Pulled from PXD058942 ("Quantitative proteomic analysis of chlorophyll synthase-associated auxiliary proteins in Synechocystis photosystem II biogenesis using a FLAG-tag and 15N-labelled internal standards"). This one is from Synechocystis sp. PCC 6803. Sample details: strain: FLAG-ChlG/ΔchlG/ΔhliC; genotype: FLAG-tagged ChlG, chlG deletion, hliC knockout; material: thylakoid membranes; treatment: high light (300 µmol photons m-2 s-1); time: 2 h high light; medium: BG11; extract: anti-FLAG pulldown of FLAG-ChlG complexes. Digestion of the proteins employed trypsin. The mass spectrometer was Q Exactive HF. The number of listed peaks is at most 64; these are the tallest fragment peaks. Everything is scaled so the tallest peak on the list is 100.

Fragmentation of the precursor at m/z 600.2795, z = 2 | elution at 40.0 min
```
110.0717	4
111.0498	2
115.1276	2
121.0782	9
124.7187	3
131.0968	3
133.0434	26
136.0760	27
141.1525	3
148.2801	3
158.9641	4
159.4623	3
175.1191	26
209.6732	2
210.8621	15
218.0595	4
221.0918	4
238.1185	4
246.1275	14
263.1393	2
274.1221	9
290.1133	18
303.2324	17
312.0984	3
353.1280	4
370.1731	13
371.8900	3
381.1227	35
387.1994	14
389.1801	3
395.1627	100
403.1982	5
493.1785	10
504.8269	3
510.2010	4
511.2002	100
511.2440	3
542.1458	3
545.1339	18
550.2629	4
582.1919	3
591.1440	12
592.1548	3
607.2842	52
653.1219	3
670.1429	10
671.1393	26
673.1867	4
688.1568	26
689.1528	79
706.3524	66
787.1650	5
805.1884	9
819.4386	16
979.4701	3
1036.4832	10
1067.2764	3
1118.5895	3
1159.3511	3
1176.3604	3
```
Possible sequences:
1. YGC[Carbamidomethyl]IVGYPDR	secure
Elemental formula: C53H78N14O16S | Mass error: +0.3 ppm | Intensity explained: 35% | Observed mass: 1198.544 Da | Residues the ladder does not order: P8-D9
Fragment assignments:
133.0434,imm(C(cam))
136.0760,imm(Y)
175.1191,y1
221.0918,b2
353.1280,a3
370.1731,y3-NH3
381.1227,b3
387.1994,y3
550.2629,y4
607.2842,y5
706.3524,y6
819.4386,y7
979.4701,y8
1036.4832,y9